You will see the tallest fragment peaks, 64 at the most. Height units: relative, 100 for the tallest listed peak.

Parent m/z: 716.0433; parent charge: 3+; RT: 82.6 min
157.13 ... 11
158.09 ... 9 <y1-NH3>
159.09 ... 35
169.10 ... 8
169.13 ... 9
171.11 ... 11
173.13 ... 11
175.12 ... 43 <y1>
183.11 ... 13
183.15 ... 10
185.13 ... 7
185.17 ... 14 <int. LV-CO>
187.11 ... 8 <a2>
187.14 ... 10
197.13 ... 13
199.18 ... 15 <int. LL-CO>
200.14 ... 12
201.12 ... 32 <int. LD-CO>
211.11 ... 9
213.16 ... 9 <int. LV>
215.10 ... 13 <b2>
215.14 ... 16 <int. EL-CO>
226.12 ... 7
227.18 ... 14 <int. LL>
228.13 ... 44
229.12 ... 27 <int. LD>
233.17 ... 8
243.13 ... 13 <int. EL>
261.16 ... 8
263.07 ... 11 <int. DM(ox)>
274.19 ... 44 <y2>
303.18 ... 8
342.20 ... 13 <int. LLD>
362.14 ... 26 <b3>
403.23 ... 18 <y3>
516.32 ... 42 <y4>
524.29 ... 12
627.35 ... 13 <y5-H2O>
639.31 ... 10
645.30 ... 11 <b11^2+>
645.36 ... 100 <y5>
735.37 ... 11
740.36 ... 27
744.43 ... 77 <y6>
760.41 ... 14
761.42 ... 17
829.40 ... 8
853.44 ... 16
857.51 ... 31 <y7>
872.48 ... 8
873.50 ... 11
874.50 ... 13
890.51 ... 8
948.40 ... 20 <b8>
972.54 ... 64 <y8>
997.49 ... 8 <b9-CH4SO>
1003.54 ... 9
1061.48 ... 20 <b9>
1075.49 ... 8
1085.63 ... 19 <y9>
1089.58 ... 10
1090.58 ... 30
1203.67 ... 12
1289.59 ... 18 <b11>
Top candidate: VDM(ox)VDDKELLDLVELEVR - 99%
Modifications: oxidation on M3
Elemental formula: C92H156N22O34S
Matched intensity: 62%
Backbone bonds with an ion: 12 of 17
Order not fixed by the main ion series: V1-D2, V4-E8

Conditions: Enzyme used for proteolysis: trypsin. Setup: Q Exactive HF, HCD.